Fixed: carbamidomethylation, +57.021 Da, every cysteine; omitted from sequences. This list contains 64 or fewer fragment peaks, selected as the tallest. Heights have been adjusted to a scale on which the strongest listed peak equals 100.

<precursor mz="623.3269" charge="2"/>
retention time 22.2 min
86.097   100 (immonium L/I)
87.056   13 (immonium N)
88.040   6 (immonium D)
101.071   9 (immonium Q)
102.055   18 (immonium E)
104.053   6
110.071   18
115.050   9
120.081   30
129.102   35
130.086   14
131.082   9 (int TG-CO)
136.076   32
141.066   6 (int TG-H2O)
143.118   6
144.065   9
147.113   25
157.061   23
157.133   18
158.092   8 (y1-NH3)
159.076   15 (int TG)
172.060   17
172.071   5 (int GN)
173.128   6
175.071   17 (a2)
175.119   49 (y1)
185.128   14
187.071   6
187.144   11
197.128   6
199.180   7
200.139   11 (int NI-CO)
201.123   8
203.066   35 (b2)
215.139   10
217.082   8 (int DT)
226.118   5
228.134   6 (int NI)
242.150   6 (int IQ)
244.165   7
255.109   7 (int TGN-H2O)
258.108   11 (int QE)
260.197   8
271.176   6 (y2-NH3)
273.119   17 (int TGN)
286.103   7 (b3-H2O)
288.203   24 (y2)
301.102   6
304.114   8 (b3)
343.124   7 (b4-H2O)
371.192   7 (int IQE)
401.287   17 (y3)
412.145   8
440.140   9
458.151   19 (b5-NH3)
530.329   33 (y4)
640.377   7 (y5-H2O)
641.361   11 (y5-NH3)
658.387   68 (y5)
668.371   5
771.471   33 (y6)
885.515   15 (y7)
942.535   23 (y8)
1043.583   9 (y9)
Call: SDTGNIQEILR - 99%
Modifications: none | Elemental formula: C51H88N16O20 | Calculated mass: 1244.6361 Da | Mass error: +2.5 ppm | Backbone bonds with an ion: 9 of 10 | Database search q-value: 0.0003

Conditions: Proteolysis: trypsin. Tandem mass spectra were obtained on Q Exactive by means of HCD fragmentation.